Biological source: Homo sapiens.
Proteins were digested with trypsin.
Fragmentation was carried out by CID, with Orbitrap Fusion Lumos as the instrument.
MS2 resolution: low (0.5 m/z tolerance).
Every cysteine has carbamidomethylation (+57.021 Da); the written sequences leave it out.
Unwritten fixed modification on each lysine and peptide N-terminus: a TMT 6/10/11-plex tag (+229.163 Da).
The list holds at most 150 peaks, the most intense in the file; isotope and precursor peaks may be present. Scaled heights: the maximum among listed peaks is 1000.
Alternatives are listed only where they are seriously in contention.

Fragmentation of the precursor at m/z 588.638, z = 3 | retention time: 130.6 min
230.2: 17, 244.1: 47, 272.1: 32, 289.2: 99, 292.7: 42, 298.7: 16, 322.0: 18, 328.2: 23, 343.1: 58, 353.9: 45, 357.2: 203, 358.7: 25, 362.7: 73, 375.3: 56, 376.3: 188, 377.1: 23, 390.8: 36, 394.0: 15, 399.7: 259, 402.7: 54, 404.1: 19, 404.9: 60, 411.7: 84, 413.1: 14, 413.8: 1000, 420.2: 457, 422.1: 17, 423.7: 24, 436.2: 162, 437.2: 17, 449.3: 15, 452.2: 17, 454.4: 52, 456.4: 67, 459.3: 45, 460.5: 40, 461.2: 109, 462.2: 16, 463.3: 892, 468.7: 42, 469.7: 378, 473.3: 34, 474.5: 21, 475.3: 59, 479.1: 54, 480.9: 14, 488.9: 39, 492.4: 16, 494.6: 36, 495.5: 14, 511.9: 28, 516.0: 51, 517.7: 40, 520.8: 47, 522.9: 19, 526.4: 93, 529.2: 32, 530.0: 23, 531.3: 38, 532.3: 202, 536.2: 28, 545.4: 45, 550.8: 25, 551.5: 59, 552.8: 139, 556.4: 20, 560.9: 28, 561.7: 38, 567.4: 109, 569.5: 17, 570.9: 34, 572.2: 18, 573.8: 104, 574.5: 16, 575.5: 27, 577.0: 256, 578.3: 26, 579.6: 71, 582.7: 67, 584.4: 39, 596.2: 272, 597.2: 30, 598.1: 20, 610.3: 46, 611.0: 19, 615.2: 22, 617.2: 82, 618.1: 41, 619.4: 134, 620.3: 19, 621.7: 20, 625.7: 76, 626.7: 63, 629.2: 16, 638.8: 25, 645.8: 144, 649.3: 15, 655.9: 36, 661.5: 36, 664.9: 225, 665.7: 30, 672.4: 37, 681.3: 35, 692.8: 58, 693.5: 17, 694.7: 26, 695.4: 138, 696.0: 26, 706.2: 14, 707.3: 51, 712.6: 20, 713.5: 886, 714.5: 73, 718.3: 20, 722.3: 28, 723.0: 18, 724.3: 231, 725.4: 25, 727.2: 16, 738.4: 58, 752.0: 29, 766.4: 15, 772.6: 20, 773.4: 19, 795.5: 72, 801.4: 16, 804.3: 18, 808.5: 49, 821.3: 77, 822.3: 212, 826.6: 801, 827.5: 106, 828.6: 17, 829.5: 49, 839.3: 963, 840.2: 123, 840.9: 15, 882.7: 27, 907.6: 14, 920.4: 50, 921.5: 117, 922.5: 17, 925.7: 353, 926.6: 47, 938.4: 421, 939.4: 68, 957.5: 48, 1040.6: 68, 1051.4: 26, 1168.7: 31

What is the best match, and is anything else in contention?
LLQEIVDQCM[+15.9949]NR
Match confidence: 99%

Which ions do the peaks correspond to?
b5^2 (413.8); y6 (839.3); b6^2 (463.3); b4 (713.5); b5 (826.6); y6^2 (420.2); y7 (938.4); y7^2 (469.7); b6 (925.7); y4 (596.2); y5 (724.3); b9^2 (664.9); y6-NH3 (822.3); b4^2 (357.2); y3 (436.2); y10-H2O^2 (645.8); b4-H2O (695.4); y6 isotope (840.2); b3-NH3 (567.4); b5 isotope (827.5); y2 (289.2); y8^2 (526.4); y6-NH3^2 or y6-H2O^2 (411.7); b4 isotope (714.5); y7 isotope (939.4); b7 (1040.6); b2 (456.4); y5-NH3 (707.3); b5-H2O (808.5); b6 isotope (926.6); b3 (584.4); b8 (1168.7); y4 isotope (597.2); y8 (1051.4); y5 isotope (725.4); y3 isotope (437.2)

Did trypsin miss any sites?
No, none.

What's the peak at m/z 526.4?
m/z: 526.4 | Ion: y8^2 | Description: the last 8 residues (IVDQCMNR), charge 2+